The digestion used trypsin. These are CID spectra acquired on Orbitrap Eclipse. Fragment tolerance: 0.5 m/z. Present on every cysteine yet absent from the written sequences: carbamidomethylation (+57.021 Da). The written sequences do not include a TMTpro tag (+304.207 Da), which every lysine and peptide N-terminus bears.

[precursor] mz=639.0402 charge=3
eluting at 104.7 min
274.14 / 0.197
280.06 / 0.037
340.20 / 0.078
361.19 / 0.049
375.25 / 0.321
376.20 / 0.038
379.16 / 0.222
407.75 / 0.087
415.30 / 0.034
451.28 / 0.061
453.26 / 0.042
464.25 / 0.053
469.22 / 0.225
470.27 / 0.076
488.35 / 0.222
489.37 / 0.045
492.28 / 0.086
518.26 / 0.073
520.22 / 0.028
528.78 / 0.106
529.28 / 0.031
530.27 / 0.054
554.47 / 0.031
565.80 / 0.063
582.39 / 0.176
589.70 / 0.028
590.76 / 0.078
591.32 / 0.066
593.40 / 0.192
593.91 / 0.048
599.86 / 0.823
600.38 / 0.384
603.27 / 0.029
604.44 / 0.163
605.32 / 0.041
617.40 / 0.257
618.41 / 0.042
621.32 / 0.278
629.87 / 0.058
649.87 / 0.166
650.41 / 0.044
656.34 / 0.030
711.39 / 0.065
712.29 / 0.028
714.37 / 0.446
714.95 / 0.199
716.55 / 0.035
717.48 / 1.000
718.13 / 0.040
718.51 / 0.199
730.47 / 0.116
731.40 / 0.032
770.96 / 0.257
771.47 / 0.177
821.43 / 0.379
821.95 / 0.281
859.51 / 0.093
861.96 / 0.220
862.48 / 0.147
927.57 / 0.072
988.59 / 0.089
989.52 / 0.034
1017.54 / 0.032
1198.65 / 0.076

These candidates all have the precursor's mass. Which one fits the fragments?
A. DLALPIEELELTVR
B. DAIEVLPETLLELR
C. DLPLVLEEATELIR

A.

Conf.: firm
Annotated peaks: 274.14 -> y2, 375.25 -> y3, 376.20 -> y3+i, 407.75 -> b5^2, 488.35 -> y4, 489.37 -> y4+i, 528.78 -> b7^2, 593.40 -> b8^2, 599.86 -> y10^2, 604.44 -> b3, 605.32 -> b3+i, 617.40 -> y5, 618.41 -> y5+i, 649.87 -> b9^2, 656.34 -> y11^2, 714.37 -> b10^2, 717.48 -> b4, 730.47 -> y6, 731.40 -> y6+i, 770.96 -> b11^2, 821.43 -> b12^2, 859.51 -> y7, 861.96 -> b13-H2O^2, 927.57 -> b6, 988.59 -> y8, 989.52 -> y8+i, 1198.65 -> y10